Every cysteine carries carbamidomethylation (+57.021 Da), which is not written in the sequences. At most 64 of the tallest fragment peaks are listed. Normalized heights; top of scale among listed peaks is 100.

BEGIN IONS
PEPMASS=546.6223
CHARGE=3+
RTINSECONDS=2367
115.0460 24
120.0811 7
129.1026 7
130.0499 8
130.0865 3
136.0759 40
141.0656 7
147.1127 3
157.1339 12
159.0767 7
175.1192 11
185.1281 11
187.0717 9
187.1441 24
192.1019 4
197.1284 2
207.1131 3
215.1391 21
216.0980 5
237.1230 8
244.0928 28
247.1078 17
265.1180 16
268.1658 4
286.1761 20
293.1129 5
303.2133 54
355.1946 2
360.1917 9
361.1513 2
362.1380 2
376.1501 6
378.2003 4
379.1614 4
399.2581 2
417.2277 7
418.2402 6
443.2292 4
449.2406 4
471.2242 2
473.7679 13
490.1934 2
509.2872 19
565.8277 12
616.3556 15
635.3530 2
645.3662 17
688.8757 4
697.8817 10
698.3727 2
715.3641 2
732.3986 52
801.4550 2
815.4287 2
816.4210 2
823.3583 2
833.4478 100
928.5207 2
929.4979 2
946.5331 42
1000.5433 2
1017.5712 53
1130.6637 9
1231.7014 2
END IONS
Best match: GGEYTLALTSVQDKR (very high, 99%)
Modifications: none | Molecular formula: C70H116N20O25 | Error: +1.8 ppm | Matched intensity: 88% | Protein's organism: Sordaria macrospora | Residues the ladder does not order: G1-E3, V11-Q12
Peak annotations: 136.08 (immonium Y), 157.13 (int LA-CO), 159.08 (int GE-CO), 175.12 (y1), 185.13 (int LA), 187.07 (int GE), 187.14 (int TL-CO), 197.13 (int TL-H2O), 215.14 (int TL), 216.10 (a3), 237.12 (int YT-CO), 244.09 (b3), 247.11 (int YT-H2O), 265.12 (int YT), 268.17 (int TLA-H2O), 286.18 (int TLA), 293.11 (int EY), 303.21 (y2), 360.19 (int YTL-H2O), 378.20 (int YTL), 399.26 (int TLAL), 417.23 (y7(2+)), 418.24 (y3), 449.24 (int YTLA), 473.77 (y8(2+)), 490.19 (b5-H2O), 509.29 (y9(2+)), 565.83 (y10(2+)), 616.36 (y11(2+)), 645.37 (y5), 688.88 (y12-H2O(2+)), 697.88 (y12(2+)), 732.40 (y6), 815.43 (y7-H2O), 816.42 (y7-NH3), 833.45 (y7), 928.52 (y8-H2O), 929.50 (y8-NH3), 946.53 (y8), 1000.54 (y9-NH3), 1017.57 (y9), 1130.66 (y10), 1231.70 (y11)

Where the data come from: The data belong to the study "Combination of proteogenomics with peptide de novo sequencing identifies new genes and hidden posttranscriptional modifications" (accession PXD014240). Origin (species): Sordaria macrospora. Protease for the digest: trypsin.